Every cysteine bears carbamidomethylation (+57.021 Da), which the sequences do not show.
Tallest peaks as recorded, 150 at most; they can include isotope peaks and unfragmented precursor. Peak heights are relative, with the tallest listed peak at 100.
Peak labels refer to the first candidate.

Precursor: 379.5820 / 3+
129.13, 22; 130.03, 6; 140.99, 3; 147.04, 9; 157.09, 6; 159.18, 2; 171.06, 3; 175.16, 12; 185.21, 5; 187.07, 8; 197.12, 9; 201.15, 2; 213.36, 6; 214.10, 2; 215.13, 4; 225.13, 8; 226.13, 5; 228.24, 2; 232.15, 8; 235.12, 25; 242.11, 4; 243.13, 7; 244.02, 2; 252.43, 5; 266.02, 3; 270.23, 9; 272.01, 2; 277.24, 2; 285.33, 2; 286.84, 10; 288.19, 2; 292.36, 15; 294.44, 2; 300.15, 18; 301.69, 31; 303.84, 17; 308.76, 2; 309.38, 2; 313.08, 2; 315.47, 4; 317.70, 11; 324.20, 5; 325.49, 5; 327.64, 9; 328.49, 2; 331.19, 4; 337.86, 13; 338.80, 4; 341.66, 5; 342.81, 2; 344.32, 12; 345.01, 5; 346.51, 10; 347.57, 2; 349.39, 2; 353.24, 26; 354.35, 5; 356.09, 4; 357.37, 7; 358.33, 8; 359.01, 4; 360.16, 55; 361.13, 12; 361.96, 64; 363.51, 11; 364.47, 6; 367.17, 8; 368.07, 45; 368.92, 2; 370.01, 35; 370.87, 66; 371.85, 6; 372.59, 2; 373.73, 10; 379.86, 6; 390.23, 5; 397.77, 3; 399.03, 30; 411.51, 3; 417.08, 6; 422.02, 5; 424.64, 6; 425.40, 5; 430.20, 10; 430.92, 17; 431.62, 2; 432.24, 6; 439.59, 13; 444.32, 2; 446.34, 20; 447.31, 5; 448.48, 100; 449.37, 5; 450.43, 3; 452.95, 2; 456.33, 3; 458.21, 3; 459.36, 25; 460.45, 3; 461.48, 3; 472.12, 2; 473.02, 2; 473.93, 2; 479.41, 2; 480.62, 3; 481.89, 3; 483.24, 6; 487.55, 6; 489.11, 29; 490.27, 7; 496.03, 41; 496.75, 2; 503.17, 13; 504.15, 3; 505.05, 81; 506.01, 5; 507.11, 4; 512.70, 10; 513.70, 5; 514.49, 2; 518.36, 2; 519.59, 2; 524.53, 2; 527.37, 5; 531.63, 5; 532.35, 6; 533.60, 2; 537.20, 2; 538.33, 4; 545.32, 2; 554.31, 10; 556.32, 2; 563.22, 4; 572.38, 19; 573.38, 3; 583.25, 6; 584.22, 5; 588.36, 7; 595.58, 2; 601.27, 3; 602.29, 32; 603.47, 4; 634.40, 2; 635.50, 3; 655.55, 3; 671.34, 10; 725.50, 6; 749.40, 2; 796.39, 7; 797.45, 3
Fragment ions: 129.13 y1-H2O+; 147.04 y1+; 292.36 y5++; 327.64 y6++; 346.51 b7++; 363.51 y7++; 373.73 prec-H2O+++; 399.03 y8++; 439.59 b9++ or y9-H2O++; 446.34 y4+; 447.31 y4+ isotope; 448.48 y9++; 483.24 b5+; 496.03 b10++; 505.05 y10++; 554.31 b6+; 725.50 y7+; 796.39 y8+; 797.45 y8+ isotope
Shortlist:
- KIVAAAHSVLK - 0.99
Modified residues: none
Chemical formula: C52H93N15O13
Cleavages seen: 8 of 10
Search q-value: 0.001

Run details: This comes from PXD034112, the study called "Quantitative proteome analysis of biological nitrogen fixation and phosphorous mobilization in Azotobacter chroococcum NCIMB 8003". Recorded for this sample: organism: Azotobacter chroococcum; strain: NCIMB 8003; material: cells. Proteolysis: trypsin. Run on Orbitrap Fusion, fragmented with CID. Low-resolution MS/MS; allow 0.5 m/z on fragment masses.